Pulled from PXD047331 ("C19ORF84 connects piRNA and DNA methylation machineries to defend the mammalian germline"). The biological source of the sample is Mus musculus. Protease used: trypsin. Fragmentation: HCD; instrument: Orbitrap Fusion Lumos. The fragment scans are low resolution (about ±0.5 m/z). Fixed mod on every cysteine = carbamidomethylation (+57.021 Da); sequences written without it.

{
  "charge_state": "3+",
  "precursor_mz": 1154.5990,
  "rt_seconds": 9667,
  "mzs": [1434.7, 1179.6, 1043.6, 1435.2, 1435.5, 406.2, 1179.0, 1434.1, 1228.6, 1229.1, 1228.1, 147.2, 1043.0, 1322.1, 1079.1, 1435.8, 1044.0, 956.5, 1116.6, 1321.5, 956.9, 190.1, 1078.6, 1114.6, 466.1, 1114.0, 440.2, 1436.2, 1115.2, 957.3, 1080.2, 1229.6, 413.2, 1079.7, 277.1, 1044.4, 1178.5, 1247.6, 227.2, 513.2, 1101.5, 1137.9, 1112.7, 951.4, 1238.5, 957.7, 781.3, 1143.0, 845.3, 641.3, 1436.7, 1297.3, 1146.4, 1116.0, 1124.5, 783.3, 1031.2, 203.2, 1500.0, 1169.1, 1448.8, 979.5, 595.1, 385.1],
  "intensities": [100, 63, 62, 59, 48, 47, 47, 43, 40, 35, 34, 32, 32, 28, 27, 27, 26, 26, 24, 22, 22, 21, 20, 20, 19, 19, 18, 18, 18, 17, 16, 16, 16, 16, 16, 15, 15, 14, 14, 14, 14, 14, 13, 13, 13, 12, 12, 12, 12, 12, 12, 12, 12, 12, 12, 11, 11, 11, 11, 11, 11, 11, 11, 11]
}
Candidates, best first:
1) (+42.01)-M(+15.99)FEEPEWVEAAPAIVGLGAATAQVRPATAPPVK (confidence 90%)
Modifications: acetylation on the N-terminus and oxidation on M1; Theoretical neutral mass: 3460.7701 Da; Intensity explained: 28%; Backbone bonds with an ion: 11 of 32; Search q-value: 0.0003; From protein: Ribosomal RNA-processing protein 8 (Rrp8, Q9DB85); Residues: 1-33; Residues whose order the peaks leave open: F2-E3, P5-E6, P12-A29, P30-V32
Fragment assignments: 147.2: y1, 440.2: y4, 1043.0: y22²⁺, 1079.1: y23²⁺, 1114.0: y24²⁺, 1179.0: y25²⁺, 1228.6: y26²⁺, 1321.5: y27²⁺, 1434.7: y29²⁺, 956.9: y29³⁺, 190.1: b1, 466.1: b3, 595.1: b4